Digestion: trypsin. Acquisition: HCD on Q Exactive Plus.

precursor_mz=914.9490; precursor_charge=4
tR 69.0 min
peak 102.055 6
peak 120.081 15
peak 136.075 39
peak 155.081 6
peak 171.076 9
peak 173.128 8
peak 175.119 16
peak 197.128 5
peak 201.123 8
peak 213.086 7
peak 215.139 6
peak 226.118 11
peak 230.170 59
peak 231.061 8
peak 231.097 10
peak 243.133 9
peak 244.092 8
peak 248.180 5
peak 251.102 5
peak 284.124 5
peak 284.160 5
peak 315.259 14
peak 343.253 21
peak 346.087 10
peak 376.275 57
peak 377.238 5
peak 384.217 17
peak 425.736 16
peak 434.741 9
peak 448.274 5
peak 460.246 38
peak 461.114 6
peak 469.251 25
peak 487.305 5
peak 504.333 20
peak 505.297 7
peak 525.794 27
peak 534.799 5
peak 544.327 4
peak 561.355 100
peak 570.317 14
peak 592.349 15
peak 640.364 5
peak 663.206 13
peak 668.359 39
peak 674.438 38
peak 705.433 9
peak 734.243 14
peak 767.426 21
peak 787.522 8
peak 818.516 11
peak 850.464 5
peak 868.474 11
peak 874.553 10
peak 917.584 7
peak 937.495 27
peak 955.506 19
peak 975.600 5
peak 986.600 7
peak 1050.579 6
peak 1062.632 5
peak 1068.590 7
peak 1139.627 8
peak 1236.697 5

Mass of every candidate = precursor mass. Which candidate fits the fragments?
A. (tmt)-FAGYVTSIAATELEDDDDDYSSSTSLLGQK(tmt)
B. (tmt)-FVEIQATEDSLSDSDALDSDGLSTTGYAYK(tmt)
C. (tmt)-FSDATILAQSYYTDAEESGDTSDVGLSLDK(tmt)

(tmt)-FAGYVTSIAATELEDDDDDYSSSTSLLGQK(tmt), choice A. The b and y ion matches total 18 for A, 2 for B and 2 for C.

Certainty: almost certain
Matched peaks: 376.275 y1; 504.333 y2; 561.355 y3; 674.438 y4; 787.522 y5; 874.553 y6; 975.600 y7; 1062.632 y8; 1236.697 y10; 377.238 b1; 448.274 b2; 505.297 b3; 668.359 b4; 767.426 b5; 868.474 b6; 955.506 b7; 1068.590 b8; 1139.627 b9; 487.305 y2-NH3; 544.327 y3-NH3; 850.464 b6-H2O; 937.495 b7-H2O; 1050.579 b8-H2O; 640.364 a4; 173.128 internal VT-CO; 201.123 internal VT; 213.086 internal TE-H2O; 215.139 internal EL-CO; 231.061 internal DD; 231.097 internal TE; 243.133 internal EL; 251.102 internal YS; 346.087 internal DDD; 461.114 internal DDDD; 102.055 immonium E; 120.081 immonium F; 136.075 immonium Y; 230.170 whole tag